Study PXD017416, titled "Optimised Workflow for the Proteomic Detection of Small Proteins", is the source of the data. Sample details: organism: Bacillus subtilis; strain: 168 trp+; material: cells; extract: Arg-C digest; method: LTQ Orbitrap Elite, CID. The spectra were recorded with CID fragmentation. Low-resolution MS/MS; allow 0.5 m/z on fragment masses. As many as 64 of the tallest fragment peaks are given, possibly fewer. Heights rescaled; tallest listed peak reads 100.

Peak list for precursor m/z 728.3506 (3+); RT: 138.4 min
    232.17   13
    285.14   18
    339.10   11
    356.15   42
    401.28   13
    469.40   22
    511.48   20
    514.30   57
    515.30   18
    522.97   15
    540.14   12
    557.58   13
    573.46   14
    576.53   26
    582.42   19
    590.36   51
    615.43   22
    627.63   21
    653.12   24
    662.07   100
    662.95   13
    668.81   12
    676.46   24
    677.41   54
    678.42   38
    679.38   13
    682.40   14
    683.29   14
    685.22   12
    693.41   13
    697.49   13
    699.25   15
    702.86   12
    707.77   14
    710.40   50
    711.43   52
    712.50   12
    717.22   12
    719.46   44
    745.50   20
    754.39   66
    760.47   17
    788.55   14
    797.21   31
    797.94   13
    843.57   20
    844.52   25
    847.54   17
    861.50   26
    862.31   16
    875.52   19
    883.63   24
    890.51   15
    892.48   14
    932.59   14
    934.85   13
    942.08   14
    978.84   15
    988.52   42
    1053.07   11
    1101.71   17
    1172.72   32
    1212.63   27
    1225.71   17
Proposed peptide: FNTNIN[Deamidated]GVSTDN[Deamidated]GGLYIEPR, probability 55%; else other, probability 45%
Fragment ions: y(12)(2+) 662.07; y(4) 514.30; y(5) 677.41; y(13)(2+) 711.43; b(5) 590.36; y(15)(2+) 797.21; b(8) 861.50; b(8)-17 844.52; y(4) M+1 515.30; y(7) 847.54; b(8) M+1 862.31; y(3) 401.28; b(14)(2+) 697.49; b(13)(2+) 668.81